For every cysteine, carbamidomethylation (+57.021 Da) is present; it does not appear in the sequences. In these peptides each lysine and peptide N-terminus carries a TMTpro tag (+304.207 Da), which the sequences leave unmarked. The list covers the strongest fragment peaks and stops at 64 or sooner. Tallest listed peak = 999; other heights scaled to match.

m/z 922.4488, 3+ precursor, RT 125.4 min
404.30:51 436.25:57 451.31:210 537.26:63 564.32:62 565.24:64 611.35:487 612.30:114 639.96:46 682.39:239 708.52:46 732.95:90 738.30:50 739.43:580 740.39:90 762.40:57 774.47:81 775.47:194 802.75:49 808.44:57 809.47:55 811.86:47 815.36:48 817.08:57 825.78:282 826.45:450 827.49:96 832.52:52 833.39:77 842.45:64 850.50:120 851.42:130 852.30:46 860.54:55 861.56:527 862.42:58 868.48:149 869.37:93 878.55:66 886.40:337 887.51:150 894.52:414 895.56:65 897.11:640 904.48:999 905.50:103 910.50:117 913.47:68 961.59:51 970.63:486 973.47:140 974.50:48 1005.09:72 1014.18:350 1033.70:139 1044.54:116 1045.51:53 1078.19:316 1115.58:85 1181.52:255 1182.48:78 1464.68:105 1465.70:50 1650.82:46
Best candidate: MTPTDDTDPWWAAFSGACK
Confidence: 99%
Mods: only the fixed ones; Molecular formula: C111[13C]14H183N25[15N]4O37S2; Calculated mass: 2764.3122 Da; Error: +4.5 ppm; Cleavages seen: 13 of 18; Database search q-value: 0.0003; Neutral mass: 2764.325 Da
Identified fragments:
b1 436.25
y1 451.31
b2 537.26
y2 611.35
y2 M+1 612.30
b9++ 639.96
y3 682.39
b10++ 732.95
y4 739.43
y4 M+1 740.39
y5-H2O 808.44
b11-H2O++ 817.08
b11++ 825.78
y5 826.45
y5 M+1 827.49
b5 or y12++ 850.50
b12++ 861.56
b13++ 897.11
b14-H2O++ 961.59
b14++ 970.63
y6 973.47
y6 M+1 974.50
b15-H2O++ 1005.09
b15++ 1014.18
b16-H2O++ 1033.70
y7 1044.54
y7 M+1 1045.51
b17++ 1078.19
y8 1115.58
b8 1181.52
b8 M+1 1182.48
b10 1464.68
b10 M+1 1465.70
b11 1650.82

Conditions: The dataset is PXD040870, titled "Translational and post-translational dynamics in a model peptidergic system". Taxonomy: Rattus norvegicus. Experimental condition: strain: Sprague Dawley; material: supraoptic nucleus (neuronal cell bodies); group: treatments mixed within TMT plex: control and 48 h water deprivation; fraction: 12. The digest was prepared with trypsin. Measured on Orbitrap Fusion Lumos (CID). Low-resolution MS/MS; allow 0.5 m/z on fragment masses.